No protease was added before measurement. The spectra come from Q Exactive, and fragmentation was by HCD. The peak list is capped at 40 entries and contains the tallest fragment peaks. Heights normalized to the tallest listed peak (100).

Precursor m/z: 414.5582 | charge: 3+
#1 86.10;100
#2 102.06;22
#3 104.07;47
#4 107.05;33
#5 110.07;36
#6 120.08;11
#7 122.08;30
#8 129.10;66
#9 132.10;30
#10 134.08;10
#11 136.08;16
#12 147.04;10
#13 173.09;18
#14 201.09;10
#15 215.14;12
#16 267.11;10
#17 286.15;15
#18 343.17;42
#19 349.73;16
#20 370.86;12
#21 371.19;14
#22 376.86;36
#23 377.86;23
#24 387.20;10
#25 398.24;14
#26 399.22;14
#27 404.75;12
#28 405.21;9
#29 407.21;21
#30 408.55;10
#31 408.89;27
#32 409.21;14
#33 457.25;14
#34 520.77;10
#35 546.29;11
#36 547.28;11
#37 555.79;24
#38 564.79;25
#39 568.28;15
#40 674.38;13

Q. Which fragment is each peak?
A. 86.10 = Imm-L/I, 102.06 = Imm-E, 132.10 = y1, 286.15 = b2, 343.17 = b3, 408.55 = parent-H2O+++, 408.89 = parent-NH3+++, 546.29 = y4, 547.28 = b9-NH3++, 555.79 = b9++, 568.28 = b5, 674.38 = y5

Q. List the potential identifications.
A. REGPQKREEL (0.99)

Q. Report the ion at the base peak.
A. The ion observed at m/z 86.10 is Imm-L/I. It represents the immonium ion of leucine or isoleucine.